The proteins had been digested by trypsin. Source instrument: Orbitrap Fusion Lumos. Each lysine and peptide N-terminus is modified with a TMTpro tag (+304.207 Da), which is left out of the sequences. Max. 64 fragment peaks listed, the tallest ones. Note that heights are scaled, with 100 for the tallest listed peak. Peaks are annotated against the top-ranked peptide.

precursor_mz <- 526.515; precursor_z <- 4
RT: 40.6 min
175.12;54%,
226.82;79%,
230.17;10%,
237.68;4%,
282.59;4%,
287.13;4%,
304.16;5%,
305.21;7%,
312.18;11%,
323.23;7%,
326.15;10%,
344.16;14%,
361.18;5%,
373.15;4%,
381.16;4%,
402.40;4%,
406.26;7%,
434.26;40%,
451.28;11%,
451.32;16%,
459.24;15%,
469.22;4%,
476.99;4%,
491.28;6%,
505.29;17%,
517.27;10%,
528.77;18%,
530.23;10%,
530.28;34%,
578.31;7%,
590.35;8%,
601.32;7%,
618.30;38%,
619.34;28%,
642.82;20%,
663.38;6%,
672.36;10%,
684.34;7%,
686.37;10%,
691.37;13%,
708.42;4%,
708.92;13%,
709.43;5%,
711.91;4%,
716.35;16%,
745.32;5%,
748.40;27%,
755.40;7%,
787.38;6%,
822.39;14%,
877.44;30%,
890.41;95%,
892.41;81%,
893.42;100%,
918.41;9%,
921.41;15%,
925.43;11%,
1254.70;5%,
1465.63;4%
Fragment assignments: 175.12 [y1], 434.26 [b1], 530.28 [y4], 619.34 [b3], 642.82 [b9 2+], 528.77 [b7 2+], 716.35 [b10 2+], 459.24 [y3], 312.18 [y2], 672.36 [y6], 601.32 [y5], 578.31 [b8 2+], 406.26 [a1], 755.40 [y7-CH4SO], 305.21 [whole tag], 787.38 [b12 2+]
Ranking:
1. EQGVNSHVEM(+15.99)AAAFHR [almost certain]
Formula: C83[13C]7H140N26[15N]2O28S | Calculated monoisotopic mass: 2102.0288 Da | Explained intensity: 28% | Bond coverage: 11 of 15